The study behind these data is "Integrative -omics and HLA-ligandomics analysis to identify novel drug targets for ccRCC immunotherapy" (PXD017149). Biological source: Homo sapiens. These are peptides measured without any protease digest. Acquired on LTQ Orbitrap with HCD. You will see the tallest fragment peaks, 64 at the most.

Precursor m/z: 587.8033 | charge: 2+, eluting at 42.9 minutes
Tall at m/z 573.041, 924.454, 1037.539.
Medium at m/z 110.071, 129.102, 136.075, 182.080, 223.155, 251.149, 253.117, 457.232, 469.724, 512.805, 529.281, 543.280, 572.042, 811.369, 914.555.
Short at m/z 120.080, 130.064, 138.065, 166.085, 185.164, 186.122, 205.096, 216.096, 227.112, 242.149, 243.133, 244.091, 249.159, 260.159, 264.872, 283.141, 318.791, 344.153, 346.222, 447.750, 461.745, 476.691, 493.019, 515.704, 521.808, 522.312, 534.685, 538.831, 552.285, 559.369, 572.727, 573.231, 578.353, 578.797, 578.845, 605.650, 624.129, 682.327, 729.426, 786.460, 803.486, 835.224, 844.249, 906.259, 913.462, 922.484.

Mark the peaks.
110.07: imm. H
136.08: imm. Y
223.16: a2
243.13: internal LE
251.15: b2
253.12: y2
346.22: b3-H2O
461.75: b7++
543.28: b8++
578.80: parent-H2O++
682.33: y5
811.37: y6
922.48: b7
924.45: y7
1037.54: y8

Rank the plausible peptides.
HLLERSWYA
ID confidence: 99%

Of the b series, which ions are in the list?
b2, b7 and b8.

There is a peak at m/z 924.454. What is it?
m/z: 924.454 | Ion: y7 | Description: the last 7 residues (LERSWYA), charge 1+

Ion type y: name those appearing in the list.
y2, y5, y6, y7 and y8.

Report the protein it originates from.
E3 ubiquitin-protein ligase synoviolin (SYVN1, Q86TM6), residues 76 to 84.